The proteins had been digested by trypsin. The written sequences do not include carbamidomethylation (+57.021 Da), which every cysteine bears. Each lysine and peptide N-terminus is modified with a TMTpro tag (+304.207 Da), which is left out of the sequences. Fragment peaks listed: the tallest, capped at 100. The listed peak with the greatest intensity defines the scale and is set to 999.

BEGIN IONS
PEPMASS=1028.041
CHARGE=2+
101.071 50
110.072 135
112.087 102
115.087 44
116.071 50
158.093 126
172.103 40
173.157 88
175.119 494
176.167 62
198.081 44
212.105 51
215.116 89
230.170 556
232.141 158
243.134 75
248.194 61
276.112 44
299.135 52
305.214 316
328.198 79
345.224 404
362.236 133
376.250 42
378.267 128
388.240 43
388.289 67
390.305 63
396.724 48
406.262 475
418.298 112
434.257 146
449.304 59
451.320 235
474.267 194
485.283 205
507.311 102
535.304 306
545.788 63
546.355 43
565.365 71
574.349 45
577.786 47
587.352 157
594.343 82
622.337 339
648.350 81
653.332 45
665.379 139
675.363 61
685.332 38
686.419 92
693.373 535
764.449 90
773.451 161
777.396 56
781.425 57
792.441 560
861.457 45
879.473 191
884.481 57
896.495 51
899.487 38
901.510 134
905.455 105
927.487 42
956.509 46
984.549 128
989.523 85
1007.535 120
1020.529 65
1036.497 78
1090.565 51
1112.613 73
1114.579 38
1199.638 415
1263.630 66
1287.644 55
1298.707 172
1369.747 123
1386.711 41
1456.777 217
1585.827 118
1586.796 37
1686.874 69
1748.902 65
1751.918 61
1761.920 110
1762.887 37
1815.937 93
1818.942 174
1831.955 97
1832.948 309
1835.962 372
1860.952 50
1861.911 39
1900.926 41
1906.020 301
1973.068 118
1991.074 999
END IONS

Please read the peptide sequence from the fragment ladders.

The precursor's neutral mass is 2054.067 Da, given m/z 1028.041 and charge 2+.

The y ladder begins at 19.018 (water plus a proton) and is read from the C-terminus:
y1 175.119: +156.101 = R
y2 232.141: +57.022 = G
y3 345.224: +113.083 = L/I
y4 474.267: +129.043 = E
y5 587.352: +113.085 = L/I
y6 686.419: +99.067 = V
y7 773.451: +87.032 = S
y8 901.510: +128.059 = Q
y 1263.630: +362.120 = an unresolved gap
Subtracting the last y ion from MH+: 791.44 = an unresolved gap

From the N-terminus, the b series, with one proton (1.007) as its origin:
b1 406.262: +405.255 = T with the terminal +304.21
b2 535.304: +129.042 = E
b3 622.337: +87.033 = S
b4 693.373: +71.036 = A
b5 792.441: +99.068 = V
b6 879.473: +87.032 = S
b7 1007.535: +128.062 = Q

Between the cleavages of b 1007.535 and y 901.510, by the precursor mass: 147.04 = M(+15.99)

The peptide assignment is TESAVSQM(+15.99)QSVIELGR, for which the calculated mass is 2054.064 Da. The steps do not tell L from I, so the letters chosen there are not shown by the ladders.

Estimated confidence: secure
Peak assignments:
| m/z | ion |
|---|---|
| 101.071 | imm Q |
| 112.087 | imm R-NH3 |
| 158.093 | y1-NH3 |
| 175.119 | y1 |
| 215.116 | y2-NH3 |
| 232.141 | y2 |
| 305.214 | whole tag |
| 328.198 | y3-NH3 |
| 345.224 | y3 |
| 378.267 | a1 |
| 406.262 | b1 |
| 474.267 | y4 |
| 507.311 | a2 |
| 535.304 | b2 |
| 587.352 | y5 |
| 594.343 | a3 |
| 622.337 | b3 |
| 665.379 | a4 |
| 675.363 | b4-H2O |
| 686.419 | y6 |
| 693.373 | b4 |
| 764.449 | a5 |
| 773.451 | y7 |
| 792.441 | b5 |
| 861.457 | b6-H2O |
| 879.473 | b6 |
| 884.481 | y8-NH3 |
| 901.510 | y8 |
| 984.549 | y9-CH4SO |
| 989.523 | b7-H2O |
| 1007.535 | b7 |
| 1090.565 | b8-CH4SO |
| 1112.613 | y10-CH4SO |
| 1199.638 | y11-CH4SO |
| 1263.630 | y11 |
| 1298.707 | y12-CH4SO |
| 1369.747 | y13-CH4SO |
| 1456.777 | y14-CH4SO |
| 1585.827 | y15-CH4SO |